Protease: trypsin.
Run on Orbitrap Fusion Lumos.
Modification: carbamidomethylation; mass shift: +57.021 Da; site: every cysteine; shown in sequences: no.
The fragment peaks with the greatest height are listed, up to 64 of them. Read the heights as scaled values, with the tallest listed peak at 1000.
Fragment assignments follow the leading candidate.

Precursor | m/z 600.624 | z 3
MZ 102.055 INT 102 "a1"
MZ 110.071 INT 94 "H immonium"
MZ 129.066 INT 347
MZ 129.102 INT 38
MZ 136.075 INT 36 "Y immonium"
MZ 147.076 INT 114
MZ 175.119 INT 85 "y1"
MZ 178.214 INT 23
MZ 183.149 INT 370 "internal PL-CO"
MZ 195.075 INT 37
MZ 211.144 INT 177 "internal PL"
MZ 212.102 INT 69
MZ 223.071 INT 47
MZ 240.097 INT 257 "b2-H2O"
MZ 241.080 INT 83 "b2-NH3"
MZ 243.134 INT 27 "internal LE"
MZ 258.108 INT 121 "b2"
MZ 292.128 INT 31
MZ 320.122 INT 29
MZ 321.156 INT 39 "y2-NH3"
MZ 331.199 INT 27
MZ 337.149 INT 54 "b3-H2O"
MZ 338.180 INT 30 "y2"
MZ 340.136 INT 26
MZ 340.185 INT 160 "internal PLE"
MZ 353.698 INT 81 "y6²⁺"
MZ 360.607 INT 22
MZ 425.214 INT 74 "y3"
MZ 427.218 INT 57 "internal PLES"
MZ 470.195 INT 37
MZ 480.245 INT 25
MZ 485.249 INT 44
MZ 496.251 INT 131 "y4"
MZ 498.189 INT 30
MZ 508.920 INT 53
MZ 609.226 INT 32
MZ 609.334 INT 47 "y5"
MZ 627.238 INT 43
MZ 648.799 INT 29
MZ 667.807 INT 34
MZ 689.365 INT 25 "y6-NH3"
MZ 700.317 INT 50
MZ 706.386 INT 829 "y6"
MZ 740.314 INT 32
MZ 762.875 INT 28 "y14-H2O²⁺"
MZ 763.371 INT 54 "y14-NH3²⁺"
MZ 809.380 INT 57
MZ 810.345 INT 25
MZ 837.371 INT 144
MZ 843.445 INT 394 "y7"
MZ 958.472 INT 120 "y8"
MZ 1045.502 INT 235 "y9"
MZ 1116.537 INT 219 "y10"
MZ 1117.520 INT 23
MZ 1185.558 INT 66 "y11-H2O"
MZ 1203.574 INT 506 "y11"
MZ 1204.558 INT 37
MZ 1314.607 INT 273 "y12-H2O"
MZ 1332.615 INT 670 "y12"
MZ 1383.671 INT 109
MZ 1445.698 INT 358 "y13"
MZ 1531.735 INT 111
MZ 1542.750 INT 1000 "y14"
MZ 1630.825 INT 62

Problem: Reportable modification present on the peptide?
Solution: No, none to report.

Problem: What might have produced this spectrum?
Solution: EQPLESASDHPIASYR (prob. 99%)

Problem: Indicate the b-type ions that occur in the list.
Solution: b2.

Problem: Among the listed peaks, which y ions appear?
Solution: y1, y2, y3, y4, y5, y6, y7, y8, y9, y10, y11, y12, y13 and y14.

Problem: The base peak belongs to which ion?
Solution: Ion y14 is the peak at m/z 1542.750: the last 14 residues (PLESASDHPIASYR), charge 1+.

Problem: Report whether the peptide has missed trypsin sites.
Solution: No, none.